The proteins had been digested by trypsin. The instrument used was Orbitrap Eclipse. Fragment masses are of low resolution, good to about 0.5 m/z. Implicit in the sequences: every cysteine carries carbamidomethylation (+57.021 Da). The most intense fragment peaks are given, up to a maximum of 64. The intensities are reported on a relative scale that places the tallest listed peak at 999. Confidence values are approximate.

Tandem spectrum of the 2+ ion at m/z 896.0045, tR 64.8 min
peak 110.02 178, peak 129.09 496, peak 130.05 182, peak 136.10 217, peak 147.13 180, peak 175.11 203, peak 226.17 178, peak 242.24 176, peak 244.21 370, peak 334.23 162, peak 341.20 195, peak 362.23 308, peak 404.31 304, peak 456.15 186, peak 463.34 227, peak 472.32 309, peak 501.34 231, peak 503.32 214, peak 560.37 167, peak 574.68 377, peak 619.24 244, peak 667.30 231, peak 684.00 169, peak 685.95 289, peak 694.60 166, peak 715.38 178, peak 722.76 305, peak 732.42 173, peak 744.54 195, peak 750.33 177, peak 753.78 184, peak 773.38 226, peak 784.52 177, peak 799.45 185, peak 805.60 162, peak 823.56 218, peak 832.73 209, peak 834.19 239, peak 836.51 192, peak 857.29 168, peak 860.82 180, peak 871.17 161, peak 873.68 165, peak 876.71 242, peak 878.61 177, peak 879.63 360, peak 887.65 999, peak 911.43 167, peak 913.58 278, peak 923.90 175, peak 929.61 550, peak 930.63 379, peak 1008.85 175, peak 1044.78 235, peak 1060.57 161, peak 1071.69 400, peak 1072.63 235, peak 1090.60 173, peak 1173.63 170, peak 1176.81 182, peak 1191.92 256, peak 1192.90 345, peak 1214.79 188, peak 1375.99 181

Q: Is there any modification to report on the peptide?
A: None to report.

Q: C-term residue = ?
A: K (lysine).

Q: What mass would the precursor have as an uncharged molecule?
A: The m/z less the proton mass (1.00728), all multiplied by 2, is 1789.994 Da.

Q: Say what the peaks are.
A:
129.09 → y1-H2O
147.13 → y1
242.24 → b2
404.31 → y4
501.34 → b5
503.32 → y5
694.60 → b13²⁺ or y13-H2O²⁺
715.38 → y7
1044.78 → y10
1173.63 → y11-H2O
1191.92 → y11

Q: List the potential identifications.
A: KLGSDVFSQNVIVGTVK [99%]